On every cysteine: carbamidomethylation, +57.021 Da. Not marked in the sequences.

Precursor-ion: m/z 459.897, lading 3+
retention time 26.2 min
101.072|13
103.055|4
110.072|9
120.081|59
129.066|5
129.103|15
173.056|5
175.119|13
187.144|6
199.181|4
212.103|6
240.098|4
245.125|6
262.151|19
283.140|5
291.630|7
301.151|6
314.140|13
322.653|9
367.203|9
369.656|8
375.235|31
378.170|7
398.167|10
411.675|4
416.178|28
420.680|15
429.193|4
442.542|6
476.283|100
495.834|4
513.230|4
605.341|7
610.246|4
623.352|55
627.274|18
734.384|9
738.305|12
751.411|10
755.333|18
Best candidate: DGKDPNQFTISR, probability 0.99
Neutral mass: 1376.669 Da | Order not fixed by the main ion series: D1-G2
Ion assignments: imm. Q 101.072 | imm. F 120.081 | b2 173.056 | y1 175.119 | internal-PN 212.103 | y2-NH3 245.125 | y2 262.151 | b3-H2O 283.140 | b3 301.151 | b6++ 314.140 | y6-H2O++ 367.203 | b7-NH3++ 369.656 | y3 375.235 | b7++ 378.170 | b4-H2O 398.167 | b4 416.178 | y4 476.283 | b5 513.230 | y5-H2O 605.341 | b6-NH3 610.246 | y5 623.352 | b6 627.274 | y6-NH3 734.384 | b7-NH3 738.305 | y6 751.411 | b7 755.333

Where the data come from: The analysed material came from Homo sapiens. The sample: strain: U2OS; material: cells; method: Q Exactive HF; fraction: F2. Protease used: trypsin. Precursor fragmentation: HCD.